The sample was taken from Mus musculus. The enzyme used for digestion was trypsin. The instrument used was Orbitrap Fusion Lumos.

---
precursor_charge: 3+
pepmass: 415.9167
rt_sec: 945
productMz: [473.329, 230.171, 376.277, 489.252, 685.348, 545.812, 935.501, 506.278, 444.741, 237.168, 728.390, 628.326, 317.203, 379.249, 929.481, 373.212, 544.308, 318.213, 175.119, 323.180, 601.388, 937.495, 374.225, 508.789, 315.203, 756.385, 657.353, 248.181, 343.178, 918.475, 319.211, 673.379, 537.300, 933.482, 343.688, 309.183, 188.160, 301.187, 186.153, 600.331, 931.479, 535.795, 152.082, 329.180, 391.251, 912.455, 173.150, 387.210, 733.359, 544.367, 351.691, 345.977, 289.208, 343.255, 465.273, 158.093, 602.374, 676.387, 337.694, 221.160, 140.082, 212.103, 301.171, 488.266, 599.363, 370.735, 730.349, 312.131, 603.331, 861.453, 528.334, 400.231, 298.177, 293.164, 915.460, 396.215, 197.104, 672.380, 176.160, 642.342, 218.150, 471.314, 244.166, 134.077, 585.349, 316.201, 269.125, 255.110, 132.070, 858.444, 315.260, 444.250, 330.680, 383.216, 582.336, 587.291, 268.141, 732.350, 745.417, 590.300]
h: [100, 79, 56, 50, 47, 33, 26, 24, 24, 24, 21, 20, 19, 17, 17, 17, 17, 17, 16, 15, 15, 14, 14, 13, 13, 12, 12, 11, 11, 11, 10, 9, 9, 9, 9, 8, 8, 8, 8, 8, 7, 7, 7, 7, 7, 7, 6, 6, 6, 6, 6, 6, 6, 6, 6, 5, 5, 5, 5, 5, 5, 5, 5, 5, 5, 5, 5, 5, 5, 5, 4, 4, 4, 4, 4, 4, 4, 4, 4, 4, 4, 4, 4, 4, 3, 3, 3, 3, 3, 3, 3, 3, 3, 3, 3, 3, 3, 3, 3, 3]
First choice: (+229.16)-SGDRGAPK(+229.16), 99%
Modified residues: a TMT 6/10/11-plex tag on the N-terminus and a TMT 6/10/11-plex tag on K8; Precursor mass error: +3.2 ppm; Share of listed intensity explained: 46%; Bonds covered: 7 of 7; Species: Mus musculus; Cleavage: one end was not made by the enzyme; Order not shown by the fragments: none
Peak labels: 230.171 cleaved tag, 237.168 y2^2, 289.208 a1, 317.203 b1, 323.180 b4^2, 343.178 b5-NH3^2, 351.691 b5^2, 370.735 y5-NH3^2, 374.225 b2, 376.277 y1, 379.249 y5^2, 387.210 b6^2, 465.273 y7^2, 473.329 y2, 489.252 b3, 544.367 y3, 601.388 y4, 628.326 b4-NH3, 685.348 b5-NH3, 756.385 b6-NH3